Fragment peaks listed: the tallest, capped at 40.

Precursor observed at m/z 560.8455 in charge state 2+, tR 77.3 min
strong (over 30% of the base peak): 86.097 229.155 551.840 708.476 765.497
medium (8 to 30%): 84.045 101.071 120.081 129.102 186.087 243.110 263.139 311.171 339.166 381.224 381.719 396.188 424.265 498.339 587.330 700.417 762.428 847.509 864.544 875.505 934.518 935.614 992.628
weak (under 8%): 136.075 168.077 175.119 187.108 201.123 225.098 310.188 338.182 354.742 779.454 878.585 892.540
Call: QGGLGPIRIPL 99%
Modifications: none; Chemical formula: C51H89N15O13; Monoisotopic mass: 1119.6764 Da; Mass error: +0.0 ppm; Matched intensity: 80%; Bonds covered: 8 of 10; From protein: Peroxiredoxin-4 (PRDX4, Q13162); Location: 166-176
Peak assignments:
- 84.05: immonium Q-NH3
- 86.10: immonium L/I
- 101.07: a1
- 168.08: b2-H2O
- 186.09: b2
- 225.10: b3-H2O
- 229.16: y2
- 243.11: b3
- 338.18: b4-H2O
- 339.17: b4-NH3
- 354.74: y6(2+)
- 381.22: b8-H2O(2+)
- 381.72: b8-NH3(2+)
- 396.19: b5-NH3
- 424.27: internal-GPIR
- 498.34: y4
- 551.84: precursor-H2O(2+)
- 708.48: y6
- 762.43: b8-NH3
- 765.50: y7
- 779.45: b8
- 864.54: a9
- 875.51: b9-NH3
- 878.59: y8
- 892.54: b9
- 935.61: y9
- 992.63: y10

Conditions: Species: Homo sapiens. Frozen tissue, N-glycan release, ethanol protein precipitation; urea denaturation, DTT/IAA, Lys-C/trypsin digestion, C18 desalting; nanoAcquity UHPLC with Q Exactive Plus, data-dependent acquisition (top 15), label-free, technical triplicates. Conditions of this sample: material: lung tissue; clinical group: lung adenocarcinoma tumor; method: nanoLC-MS/MS, Q Exactive Plus, data-dependent, label-free. Acquired with HCD fragmentation.